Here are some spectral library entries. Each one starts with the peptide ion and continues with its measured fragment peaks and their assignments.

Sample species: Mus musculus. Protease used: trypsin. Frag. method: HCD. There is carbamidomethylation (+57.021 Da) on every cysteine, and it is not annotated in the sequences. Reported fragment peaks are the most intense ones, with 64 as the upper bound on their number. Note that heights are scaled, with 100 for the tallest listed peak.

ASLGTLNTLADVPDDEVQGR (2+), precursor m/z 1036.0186
175.119 7 y1
216.098 3 int. NT
228.134 5 int. LN
232.140 7 y2
254.149 9 b3-18
260.105 3
272.159 5 b3
311.170 4 b4-18
323.172 3
329.183 6 b4
341.180 4
360.198 6 y3
373.190 5
394.209 5
412.219 11 b5-18
430.231 5 b5
436.255 4
454.266 5
459.266 6 y4
469.234 4
480.282 3
497.308 5
498.298 3
507.293 5
525.302 13 b6-18
526.312 3
543.315 5 b6
582.329 3
588.310 15 y5
622.319 3
639.345 4 b7-18
640.333 3 b7-17
657.360 3 b7
703.335 13 y6
705.358 3
722.389 4
723.366 5
740.393 7 b8-18
758.406 6 b8
835.471 3
836.459 5
853.474 5 b9-18
854.470 5 b9-18 iso1
897.518 3
898.007 6
915.415 100 y8
1014.483 40 y9
1018.515 4
1027.030 3
1027.517 4
1057.556 4 b11
1129.510 36 y10
1135.572 8
1138.611 3 b12-18
1139.602 3 b12-17
1200.548 57 y11
1313.632 29 y12
1353.688 3
1414.679 21 y13
1510.699 4 y14-18
1511.699 7 y14-17
1528.724 27 y14
1586.727 3
1641.807 8 y15
Posterior probability: 99%